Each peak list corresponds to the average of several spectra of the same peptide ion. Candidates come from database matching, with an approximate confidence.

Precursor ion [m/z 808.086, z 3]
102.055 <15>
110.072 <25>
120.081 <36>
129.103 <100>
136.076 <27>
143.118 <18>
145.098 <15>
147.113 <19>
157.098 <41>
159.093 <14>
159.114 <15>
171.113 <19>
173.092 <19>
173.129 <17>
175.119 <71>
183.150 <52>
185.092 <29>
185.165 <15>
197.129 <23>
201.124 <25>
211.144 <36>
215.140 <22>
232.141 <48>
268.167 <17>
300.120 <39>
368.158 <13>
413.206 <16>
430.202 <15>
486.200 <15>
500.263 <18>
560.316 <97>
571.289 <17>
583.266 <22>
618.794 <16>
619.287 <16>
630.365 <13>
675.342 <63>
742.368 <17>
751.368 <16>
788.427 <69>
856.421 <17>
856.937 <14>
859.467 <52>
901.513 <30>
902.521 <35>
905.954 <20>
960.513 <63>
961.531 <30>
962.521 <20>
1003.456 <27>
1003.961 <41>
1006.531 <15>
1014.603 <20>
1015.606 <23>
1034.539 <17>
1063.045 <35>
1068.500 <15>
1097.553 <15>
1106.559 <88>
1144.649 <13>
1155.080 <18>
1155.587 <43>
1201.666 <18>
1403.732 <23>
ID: LPSGGSIVIDSTEALTAIDINSAR with a sodium ion in place of a proton (+21.982 Da) (unlocalised)
Confidence in the match: 0.99
Also possible: none
Marked peaks:
* 145.098 = internal TA-CO
* 157.098 = internal PS-CO
* 173.092 = internal TA
* 173.129 = internal SI-CO
* 175.119 = y_1
* 183.150 = a_2
* 185.092 = internal PS
* 197.129 = internal LT-H2O
* 201.124 = internal SI
* 211.144 = b_2
* 215.140 = internal LT
* 430.202 = y_4-NH3
* 560.316 = y_5
* 675.342 = y_6
* 742.368 = y_14^2
* 788.427 = y_7
* 856.421 = y_16^2
* 856.937 = y_16^2 iso1
* 859.467 = y_8
* 905.954 = y_17^2
* 960.513 = y_9
* 961.531 = y_9 iso1
* 962.521 = y_18^2
* 1034.539 = y_20^2
* 1063.045 = y_21^2
* 1097.553 = y_22-H2O^2
* 1106.559 = y_22^2
* 1144.649 = y_11
* 1155.080 = y_23^2
* 1155.587 = y_23^2 iso1

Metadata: Taxonomy: Escherichia coli. The spectra were recorded with HCD fragmentation.